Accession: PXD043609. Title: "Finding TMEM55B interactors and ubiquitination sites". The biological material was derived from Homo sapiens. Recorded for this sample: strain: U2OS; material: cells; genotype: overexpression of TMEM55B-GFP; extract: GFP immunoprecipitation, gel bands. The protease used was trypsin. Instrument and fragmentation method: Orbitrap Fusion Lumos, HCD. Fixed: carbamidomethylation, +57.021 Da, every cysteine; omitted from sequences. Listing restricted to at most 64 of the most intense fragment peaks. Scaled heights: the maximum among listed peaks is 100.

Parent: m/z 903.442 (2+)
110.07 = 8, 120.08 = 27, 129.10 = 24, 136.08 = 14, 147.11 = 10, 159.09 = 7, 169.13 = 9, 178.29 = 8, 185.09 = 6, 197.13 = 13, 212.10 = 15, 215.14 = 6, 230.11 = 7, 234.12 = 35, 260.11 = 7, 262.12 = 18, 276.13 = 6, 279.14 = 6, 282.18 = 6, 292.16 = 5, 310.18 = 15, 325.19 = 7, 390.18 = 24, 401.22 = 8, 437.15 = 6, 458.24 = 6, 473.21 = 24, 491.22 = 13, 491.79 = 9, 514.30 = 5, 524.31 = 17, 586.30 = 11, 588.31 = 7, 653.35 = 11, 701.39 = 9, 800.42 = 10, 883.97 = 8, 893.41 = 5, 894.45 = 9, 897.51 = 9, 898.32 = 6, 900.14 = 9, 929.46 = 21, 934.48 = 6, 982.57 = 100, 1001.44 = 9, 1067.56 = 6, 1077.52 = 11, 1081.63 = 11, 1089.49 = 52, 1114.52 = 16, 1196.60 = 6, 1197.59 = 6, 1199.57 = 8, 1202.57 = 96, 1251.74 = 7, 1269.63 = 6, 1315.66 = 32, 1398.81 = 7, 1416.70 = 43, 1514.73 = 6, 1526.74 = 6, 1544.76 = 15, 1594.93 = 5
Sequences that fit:
1. NFQTILCEFETLYK, almost certain
Molecular formula: C83H124N18O25S
Theoretical neutral mass: 1804.8706 Da
Matched intensity: 61%
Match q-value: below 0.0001
Protein: Aspartate beta-hydroxylase domain-containing protein 2 (ASPHD2, Q6ICH7)
Protein's organism: Homo sapiens
Annotated peaks:
110.07 = 8 (?), 120.08 = 27 (immonium F), 129.10 = 24 (y1-18), 136.08 = 14 (immonium Y), 147.11 = 10 (y1), 159.09 = 7 (?), 169.13 = 9 (?), 178.29 = 8 (?), 185.09 = 6 (?), 197.13 = 13 (internal TI-18), 212.10 = 15 (internal QT-18), 215.14 = 6 (internal TI), 230.11 = 7 (internal QT), 234.12 = 35 (a2), 260.11 = 7 (?), 262.12 = 18 (b2), 276.13 = 6 (internal FQ), 279.14 = 6 (?), 282.18 = 6 (?), 292.16 = 5 (y2-18), 310.18 = 15 (y2), 325.19 = 7 (?), 390.18 = 24 (b3), 401.22 = 8 (?), 437.15 = 6 (internal CEF), 458.24 = 6 (?), 473.21 = 24 (b4-18), 491.22 = 13 (b4), 491.79 = 9 (?), 514.30 = 5 (?), 524.31 = 17 (y4), 586.30 = 11 (b5-18), 588.31 = 7 (?), 653.35 = 11 (y5), 701.39 = 9 (?), 800.42 = 10 (y6), 883.97 = 8 (?), 893.41 = 5 (?), 894.45 = 9 (?), 897.51 = 9 (?), 898.32 = 6 (?), 900.14 = 9 (?), 929.46 = 21 (y7), 934.48 = 6 (?), 982.57 = 100 (?), 1001.44 = 9 (?), 1067.56 = 6 (?), 1077.52 = 11 (?), 1081.63 = 11 (?), 1089.49 = 52 (y8), 1114.52 = 16 (?), 1196.60 = 6 (?), 1197.59 = 6 (?), 1199.57 = 8 (?), 1202.57 = 96 (y9), 1251.74 = 7 (?), 1269.63 = 6 (?), 1315.66 = 32 (y10), 1398.81 = 7 (?), 1416.70 = 43 (y11), 1514.73 = 6 (?), 1526.74 = 6 (?), 1544.76 = 15 (y12), 1594.93 = 5 (?)